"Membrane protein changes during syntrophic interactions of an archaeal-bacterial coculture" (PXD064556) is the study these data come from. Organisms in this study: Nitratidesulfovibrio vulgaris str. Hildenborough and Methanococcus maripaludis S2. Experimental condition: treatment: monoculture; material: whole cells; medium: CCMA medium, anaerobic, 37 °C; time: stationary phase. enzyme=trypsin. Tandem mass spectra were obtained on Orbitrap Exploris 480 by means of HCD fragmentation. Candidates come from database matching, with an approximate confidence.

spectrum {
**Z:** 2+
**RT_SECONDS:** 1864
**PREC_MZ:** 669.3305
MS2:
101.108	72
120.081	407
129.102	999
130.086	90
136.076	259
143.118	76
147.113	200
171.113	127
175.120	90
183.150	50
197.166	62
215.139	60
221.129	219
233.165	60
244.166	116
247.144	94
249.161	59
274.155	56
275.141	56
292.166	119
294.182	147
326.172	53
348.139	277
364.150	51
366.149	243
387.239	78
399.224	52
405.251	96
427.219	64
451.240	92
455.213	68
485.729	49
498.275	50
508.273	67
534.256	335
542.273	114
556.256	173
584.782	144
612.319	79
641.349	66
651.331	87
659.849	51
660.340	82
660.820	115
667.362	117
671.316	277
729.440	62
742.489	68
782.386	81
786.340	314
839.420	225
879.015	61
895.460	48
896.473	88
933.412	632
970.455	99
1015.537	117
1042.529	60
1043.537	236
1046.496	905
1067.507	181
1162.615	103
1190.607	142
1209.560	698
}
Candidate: KYLFDEFYGR, secure, 99%
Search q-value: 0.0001 | Protein match: Flavodoxin:Beta-lactamase-like (MMP1162, Q6LY31) | Position in protein: 51-60 | Organism: Methanococcus maripaludis | Measured neutral mass: 1336.646 Da
Matched peaks:
* 101.108 = a1
* 120.081 = Imm-F
* 136.076 = Imm-Y
* 175.120 = y1
* 274.155 = b2-H2O
* 275.141 = b2-NH3
* 292.166 = b2
* 387.239 = b3-H2O
* 405.251 = b3
* 542.273 = y4
* 660.820 = precursor-NH3²⁺
* 671.316 = y5
* 786.340 = y6
* 933.412 = y7
* 1046.496 = y8
* 1209.560 = y9